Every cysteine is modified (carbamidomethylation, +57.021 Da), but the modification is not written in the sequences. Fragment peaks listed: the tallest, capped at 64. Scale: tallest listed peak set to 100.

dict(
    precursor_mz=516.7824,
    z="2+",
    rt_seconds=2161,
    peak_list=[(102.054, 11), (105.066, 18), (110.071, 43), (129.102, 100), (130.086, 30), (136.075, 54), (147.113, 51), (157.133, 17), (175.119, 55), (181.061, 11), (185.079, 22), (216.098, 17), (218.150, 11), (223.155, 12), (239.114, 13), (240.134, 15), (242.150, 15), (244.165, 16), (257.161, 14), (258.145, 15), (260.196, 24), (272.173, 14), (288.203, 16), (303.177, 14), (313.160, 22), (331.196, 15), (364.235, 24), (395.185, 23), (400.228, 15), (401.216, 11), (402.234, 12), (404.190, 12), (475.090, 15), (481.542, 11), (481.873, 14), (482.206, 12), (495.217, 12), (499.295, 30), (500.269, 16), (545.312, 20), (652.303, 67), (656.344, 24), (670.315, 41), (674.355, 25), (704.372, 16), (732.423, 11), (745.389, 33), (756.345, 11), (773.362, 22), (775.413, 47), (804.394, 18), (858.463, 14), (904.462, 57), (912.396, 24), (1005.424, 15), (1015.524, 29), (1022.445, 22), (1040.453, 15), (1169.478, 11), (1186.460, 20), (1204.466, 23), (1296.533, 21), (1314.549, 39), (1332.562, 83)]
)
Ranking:
#1 KEASLDEIK, 0.99
Modifications: none; Precursor error: +0.3 ppm; Intensity explained: 26%; Precursor neutral mass: 1031.550 Da
Fragment matches: imm(E) (102.054) | y1-H2O (129.102) | y1-NH3 (130.086) | y1 (147.113) | b2-H2O (240.134) | b2 (258.145) | y2 (260.196) | y6 (704.372) | b7-NH3 (756.345) | b7 (773.362) | y7 (775.413) | y8 (904.462)

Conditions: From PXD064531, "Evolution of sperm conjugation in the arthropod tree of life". enzyme=trypsin. Instrument | Orbitrap Fusion Lumos.